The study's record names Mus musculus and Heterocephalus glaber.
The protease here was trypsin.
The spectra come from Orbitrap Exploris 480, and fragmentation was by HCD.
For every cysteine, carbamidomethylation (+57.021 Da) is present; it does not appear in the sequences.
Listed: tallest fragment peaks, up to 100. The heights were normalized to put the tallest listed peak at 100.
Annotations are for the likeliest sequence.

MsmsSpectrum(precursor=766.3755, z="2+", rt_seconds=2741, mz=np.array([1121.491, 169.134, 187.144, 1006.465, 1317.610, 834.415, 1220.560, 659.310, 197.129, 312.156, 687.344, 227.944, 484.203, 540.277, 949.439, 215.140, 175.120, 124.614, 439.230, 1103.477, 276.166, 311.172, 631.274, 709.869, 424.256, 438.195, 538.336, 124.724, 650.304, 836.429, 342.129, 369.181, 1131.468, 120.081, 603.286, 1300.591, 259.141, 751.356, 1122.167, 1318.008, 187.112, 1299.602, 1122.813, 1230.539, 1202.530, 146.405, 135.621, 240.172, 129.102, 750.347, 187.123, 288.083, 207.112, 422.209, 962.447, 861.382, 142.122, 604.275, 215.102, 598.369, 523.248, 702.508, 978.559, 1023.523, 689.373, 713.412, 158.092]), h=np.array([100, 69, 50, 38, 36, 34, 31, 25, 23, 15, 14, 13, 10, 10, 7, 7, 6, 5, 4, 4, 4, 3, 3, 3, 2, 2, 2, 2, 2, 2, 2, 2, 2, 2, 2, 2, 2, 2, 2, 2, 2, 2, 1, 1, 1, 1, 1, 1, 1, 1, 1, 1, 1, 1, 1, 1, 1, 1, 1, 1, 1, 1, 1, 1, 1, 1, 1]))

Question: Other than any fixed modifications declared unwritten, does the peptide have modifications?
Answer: None.

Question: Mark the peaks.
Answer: 120.081 [imm F] | 158.092 [y1-NH3] | 175.120 [y1] | 187.144 [a2] | 197.129 [b2-H2O] | 215.102 [int(VD)] | 215.140 [b2] | 259.141 [y2-NH3] | 276.166 [y2] | 288.083 [int(DGD)] | 312.156 [int(PVD)] | 439.230 [y3] | 484.203 [int(PVDGD)] | 523.248 [y4-NH3] | 540.277 [y4] | 631.274 [int(PVDGDF)] | 650.304 [y11-H2O^2+] | 659.310 [y11^2+] | 687.344 [y5] | 834.415 [y6] | 949.439 [y7] | 1006.465 [y8] | 1103.477 [y9-H2O] | 1121.491 [y9] | 1220.560 [y10] | 1299.602 [y11-H2O] | 1300.591 [y11-NH3] | 1317.610 [y11]

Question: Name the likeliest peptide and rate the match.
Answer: TIPVDGDFFTYTR
Est. probability: 99%

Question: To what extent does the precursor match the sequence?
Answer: Theoretical m/z = 766.3750, thus error = +0.6 ppm.

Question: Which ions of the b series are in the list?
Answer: b2.

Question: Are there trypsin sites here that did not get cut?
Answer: None.

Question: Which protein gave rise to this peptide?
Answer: aldehyde dehydrogenase (NAD(+)) (GW7_02633, G5BLW4, Heterocephalus glaber), residues 123 to 135; it is shared, with other genes numbering 2.